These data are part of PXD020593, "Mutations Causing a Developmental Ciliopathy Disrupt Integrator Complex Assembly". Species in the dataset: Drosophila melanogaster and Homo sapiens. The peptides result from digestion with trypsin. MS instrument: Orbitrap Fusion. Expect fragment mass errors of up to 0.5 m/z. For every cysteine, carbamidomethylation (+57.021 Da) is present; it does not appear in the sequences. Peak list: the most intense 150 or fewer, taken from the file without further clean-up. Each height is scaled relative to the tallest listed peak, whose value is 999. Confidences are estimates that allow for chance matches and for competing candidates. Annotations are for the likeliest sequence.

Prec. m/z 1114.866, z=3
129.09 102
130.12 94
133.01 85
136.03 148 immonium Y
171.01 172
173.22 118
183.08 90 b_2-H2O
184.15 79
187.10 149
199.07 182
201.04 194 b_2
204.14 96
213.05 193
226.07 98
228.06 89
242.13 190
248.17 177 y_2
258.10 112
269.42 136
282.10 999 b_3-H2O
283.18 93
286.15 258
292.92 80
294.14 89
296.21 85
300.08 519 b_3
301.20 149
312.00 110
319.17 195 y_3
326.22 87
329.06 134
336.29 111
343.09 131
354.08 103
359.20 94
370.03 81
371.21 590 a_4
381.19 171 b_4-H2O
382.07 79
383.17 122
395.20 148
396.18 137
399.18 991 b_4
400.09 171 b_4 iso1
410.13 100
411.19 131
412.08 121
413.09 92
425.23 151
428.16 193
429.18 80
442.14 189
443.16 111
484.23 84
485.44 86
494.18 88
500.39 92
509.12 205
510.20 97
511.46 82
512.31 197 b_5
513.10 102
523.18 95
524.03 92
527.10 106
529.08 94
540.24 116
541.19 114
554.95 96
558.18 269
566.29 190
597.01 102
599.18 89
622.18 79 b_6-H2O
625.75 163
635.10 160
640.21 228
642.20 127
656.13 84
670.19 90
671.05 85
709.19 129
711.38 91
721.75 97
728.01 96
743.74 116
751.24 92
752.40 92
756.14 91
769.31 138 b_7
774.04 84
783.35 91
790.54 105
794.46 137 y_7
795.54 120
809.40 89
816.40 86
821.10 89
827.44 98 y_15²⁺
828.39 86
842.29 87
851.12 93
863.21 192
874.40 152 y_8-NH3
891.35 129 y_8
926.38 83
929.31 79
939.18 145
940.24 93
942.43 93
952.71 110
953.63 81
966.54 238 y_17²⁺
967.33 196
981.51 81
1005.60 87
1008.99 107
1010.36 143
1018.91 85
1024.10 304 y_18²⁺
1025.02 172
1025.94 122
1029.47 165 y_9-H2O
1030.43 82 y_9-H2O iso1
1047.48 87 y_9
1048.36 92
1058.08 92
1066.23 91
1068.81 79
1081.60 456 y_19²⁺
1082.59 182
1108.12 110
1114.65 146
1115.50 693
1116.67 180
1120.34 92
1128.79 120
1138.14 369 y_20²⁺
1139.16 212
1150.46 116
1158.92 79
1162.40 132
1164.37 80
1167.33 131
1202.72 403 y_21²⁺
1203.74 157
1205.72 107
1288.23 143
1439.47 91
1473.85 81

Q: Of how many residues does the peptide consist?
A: 30 residues long.

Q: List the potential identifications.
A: ISVVIQEAVEIDDYDSSDSDDRPTNFLATK (confidence 99%)